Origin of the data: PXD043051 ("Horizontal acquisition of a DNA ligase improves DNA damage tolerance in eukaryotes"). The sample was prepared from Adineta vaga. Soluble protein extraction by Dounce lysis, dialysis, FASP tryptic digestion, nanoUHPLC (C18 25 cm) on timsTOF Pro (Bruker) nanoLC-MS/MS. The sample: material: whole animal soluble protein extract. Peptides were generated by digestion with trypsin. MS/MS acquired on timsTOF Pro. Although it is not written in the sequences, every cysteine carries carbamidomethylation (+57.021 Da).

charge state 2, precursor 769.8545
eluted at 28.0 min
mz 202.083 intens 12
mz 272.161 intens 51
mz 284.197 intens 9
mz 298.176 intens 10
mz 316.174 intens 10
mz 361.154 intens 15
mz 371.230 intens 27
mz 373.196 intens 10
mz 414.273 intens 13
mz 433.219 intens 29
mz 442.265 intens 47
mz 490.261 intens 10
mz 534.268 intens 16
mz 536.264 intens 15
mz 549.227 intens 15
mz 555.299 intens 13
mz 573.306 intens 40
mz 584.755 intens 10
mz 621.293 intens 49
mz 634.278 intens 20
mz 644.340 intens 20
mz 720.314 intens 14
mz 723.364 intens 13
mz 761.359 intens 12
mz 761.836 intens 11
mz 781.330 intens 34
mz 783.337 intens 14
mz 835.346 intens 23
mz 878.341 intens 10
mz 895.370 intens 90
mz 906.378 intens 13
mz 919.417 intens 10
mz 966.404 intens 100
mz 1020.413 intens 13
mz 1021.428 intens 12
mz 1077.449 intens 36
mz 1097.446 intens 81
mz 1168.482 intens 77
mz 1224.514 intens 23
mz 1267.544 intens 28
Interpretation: SAIVAMANCSTGSNR (prob. 0.99)
Modifications: only the fixed ones | Error: -2.1 ppm | Precursor neutral mass: 1537.694 Da | Order not fixed by the main ion series: S1-I3, G12-R15
Identified fragments: 202.083 internal SN | 272.161 b3 | 284.197 internal AIV | 371.230 b4 | 414.273 a5 | 433.219 y4 | 442.265 b5 | 534.268 y5 | 549.227 y10²⁺ | 555.299 b6-H2O | 573.306 b6 | 621.293 y6 | 634.278 y12²⁺ | 644.340 b7 | 781.330 y7 | 878.341 y8-NH3 | 895.370 y8 | 966.404 y9 | 1097.446 y10 | 1168.482 y11 | 1267.544 y12